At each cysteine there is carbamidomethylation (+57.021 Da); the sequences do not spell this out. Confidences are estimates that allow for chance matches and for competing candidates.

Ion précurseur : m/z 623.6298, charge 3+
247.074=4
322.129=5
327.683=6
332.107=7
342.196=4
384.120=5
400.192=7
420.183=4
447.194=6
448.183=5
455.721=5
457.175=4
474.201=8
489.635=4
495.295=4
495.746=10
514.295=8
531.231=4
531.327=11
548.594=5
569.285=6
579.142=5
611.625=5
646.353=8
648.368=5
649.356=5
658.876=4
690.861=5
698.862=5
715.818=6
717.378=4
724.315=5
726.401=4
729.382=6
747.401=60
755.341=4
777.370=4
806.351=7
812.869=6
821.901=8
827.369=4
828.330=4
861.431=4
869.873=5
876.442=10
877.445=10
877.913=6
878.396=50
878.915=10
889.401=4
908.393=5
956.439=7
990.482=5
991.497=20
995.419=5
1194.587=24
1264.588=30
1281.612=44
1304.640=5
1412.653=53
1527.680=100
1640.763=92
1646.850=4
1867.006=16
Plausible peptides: {"IDIN(+0.98)MSGFNETDDLKR": "high, 90%"}
Formula: C78H125N21O30S
Monoisotopic mass: 1867.8622 Da
Precursor mass error: +2.9 ppm
Matched intensity: 69%
Backbone bonds with an ion: 12 of 15
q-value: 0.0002
Taxon: Homo sapiens
Residues the ladder does not order: D13-R16
Annotation:
247.074=4 [N(+0.98)M internal]
322.129=5 [?]
327.683=6 [?]
332.107=7 [?]
342.196=4 [?]
384.120=5 [?]
400.192=7 [?]
420.183=4 [?]
447.194=6 [IN(+0.98)MS internal]
448.183=5 [GFNE internal]
455.721=5 [?]
457.175=4 [?]
474.201=8 [?]
489.635=4 [?]
495.295=4 [?]
495.746=10 [y8++]
514.295=8 [y4-NH3]
531.231=4 [?]
531.327=11 [y4]
548.594=5 [?]
569.285=6 [y9++]
579.142=5 [?]
611.625=5 [?]
646.353=8 [y5]
648.368=5 [?]
649.356=5 [?]
658.876=4 [?]
690.861=5 [?]
698.862=5 [?]
715.818=6 [?]
717.378=4 [?]
724.315=5 [?]
726.401=4 [?]
729.382=6 [y6-H2O]
747.401=60 [y6]
755.341=4 [y13-H2O++]
777.370=4 [?]
806.351=7 [?]
812.869=6 [?]
821.901=8 [?]
827.369=4 [?]
828.330=4 [?]
861.431=4 [?]
869.873=5 [y15-NH3++]
876.442=10 [y7]
877.445=10 [y7 iso1]
877.913=6 [?]
878.396=50 [y15++]
878.915=10 [?]
889.401=4 [?]
908.393=5 [?]
956.439=7 [?]
990.482=5 [y8]
991.497=20 [?]
995.419=5 [?]
1194.587=24 [y10]
1264.588=30 [y11-NH3]
1281.612=44 [y11]
1304.640=5 [?]
1412.653=53 [y12]
1527.680=100 [y13]
1640.763=92 [y14]
1646.850=4 [?]
1867.006=16 [?]

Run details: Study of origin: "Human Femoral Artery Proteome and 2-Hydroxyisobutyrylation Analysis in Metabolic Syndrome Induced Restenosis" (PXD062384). The analysed material came from Homo sapiens. The digestion used trypsin. Acquisition was done on timsTOF Pro. Processing: isotope clusters collapsed and converted to charge 1; other peaks left as measured.